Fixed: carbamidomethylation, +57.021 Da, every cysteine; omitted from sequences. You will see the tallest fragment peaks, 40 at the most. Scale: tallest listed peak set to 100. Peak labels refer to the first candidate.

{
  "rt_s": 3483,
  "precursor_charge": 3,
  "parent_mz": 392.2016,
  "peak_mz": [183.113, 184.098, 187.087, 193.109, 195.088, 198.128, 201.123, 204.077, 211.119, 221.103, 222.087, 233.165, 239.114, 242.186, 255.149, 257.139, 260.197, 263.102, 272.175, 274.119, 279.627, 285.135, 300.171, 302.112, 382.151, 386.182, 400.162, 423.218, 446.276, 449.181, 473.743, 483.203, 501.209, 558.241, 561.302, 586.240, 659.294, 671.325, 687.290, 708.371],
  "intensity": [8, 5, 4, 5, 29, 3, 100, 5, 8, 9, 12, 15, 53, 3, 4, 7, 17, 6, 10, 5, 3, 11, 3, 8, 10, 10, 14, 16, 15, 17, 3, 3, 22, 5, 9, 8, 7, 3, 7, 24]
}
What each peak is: 260.197: y2 | 446.276: y3 | 561.302: y4 | 708.371: y5 | 423.218: y6^2+ | 473.743: y7^2+ | 242.186: y2-H2O | 201.123: a2 | 386.182: THF internal | 400.162: HFD internal | 449.181: FDW internal | 501.209: THFD internal | 586.240: HFDW internal
Call: DITHFDWLK
Estimated probability: 99%
Mods: none
Chemical formula: C56H79N13O15
Monoisotopic mass: 1173.5819 Da
Error: +0.9 ppm
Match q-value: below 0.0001
Protein: Dynein heavy chain, cytoplasmic (LMXM_25_0980, E9AXH6)
Location: 1894-1902
Organism: Leishmania mexicana
Measured neutral mass: 1173.583 Da
Residues whose order the peaks leave open: D1-I2, L8-K9

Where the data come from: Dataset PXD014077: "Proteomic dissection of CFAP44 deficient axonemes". Sample: Leishmania mexicana MHOM/GT/2001/U1103. Digestion enzyme: trypsin. These are HCD spectra acquired on Q Exactive.